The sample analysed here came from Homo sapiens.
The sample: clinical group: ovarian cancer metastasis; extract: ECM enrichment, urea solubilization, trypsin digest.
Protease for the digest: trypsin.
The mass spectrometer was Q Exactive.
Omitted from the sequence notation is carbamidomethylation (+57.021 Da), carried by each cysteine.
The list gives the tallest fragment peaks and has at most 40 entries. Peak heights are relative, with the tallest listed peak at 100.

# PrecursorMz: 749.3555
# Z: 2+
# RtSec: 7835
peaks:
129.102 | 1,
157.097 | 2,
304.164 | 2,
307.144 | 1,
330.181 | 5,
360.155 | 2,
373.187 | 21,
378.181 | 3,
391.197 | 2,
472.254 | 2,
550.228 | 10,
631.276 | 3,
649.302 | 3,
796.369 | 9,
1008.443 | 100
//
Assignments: 129.102 is a1, 157.097 is b1, 304.164 is b2, 307.144 is y2, 360.155 is PDF internal, 373.187 is b3-H2O, 378.181 is y3, 391.197 is b3, 472.254 is b4-H2O, 550.228 is y5, 631.276 is PDFVGD internal, 649.302 is y6, 796.369 is y7, 1008.443 is y9
Candidate: [Carbamyl]-LFSVPDFVGDACK - 90%
Modifications: carbamylation on the N-terminus; Precursor mass error: -0.3 ppm; Intensity explained: 97%; Bond coverage: 9 of 12; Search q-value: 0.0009; Species: Homo sapiens; Stretches of unproven order: P5-D6, G9-D10, C12-K13